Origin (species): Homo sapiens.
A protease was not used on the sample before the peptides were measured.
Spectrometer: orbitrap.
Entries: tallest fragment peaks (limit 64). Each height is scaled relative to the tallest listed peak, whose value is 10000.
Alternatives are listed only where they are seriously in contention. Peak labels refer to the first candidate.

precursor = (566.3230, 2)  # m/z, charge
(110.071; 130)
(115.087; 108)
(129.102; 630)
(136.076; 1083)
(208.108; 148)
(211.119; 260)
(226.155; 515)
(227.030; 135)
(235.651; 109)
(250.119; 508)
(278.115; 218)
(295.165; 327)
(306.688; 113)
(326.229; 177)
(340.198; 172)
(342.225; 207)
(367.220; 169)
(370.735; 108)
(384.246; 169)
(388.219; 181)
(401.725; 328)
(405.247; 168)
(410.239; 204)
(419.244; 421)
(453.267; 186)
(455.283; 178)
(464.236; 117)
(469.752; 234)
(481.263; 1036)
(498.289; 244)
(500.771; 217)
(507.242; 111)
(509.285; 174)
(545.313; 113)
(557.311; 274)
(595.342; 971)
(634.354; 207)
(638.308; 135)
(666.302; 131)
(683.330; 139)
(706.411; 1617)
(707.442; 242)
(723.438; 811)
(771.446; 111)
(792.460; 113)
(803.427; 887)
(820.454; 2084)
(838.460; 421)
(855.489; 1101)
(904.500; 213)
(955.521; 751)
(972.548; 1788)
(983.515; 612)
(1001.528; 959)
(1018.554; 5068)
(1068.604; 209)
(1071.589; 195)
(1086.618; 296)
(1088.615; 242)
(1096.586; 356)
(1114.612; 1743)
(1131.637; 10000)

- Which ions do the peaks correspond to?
  y2 = 295.165 | y5 = 634.354 | y7 = 904.500 | b3 = 384.246 | b4 = 498.289 | b5 = 595.342 | b6 = 723.438 | b7²⁺ = 419.244 | b8²⁺ = 500.771 | b2-NH3 = 211.119 | b3-NH3 = 367.220 | b4-NH3 = 481.263 | b6-NH3 = 706.411 | b7-NH3 = 820.454 | b7-H2O²⁺ = 410.239 | b8-NH3 = 983.515 | parent = 1131.637 | internal NPK = 340.198 | imm Y = 136.076

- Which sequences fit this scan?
    ARRNPKNYL (99%)

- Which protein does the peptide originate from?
  AP-3 complex subunit delta-1 (AP3D1, O14617), residues 211 to 219.

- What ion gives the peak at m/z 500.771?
  You are looking at b8²⁺ at m/z 500.771, which corresponds to the first 8 residues (ARRNPKNY), charge 2+.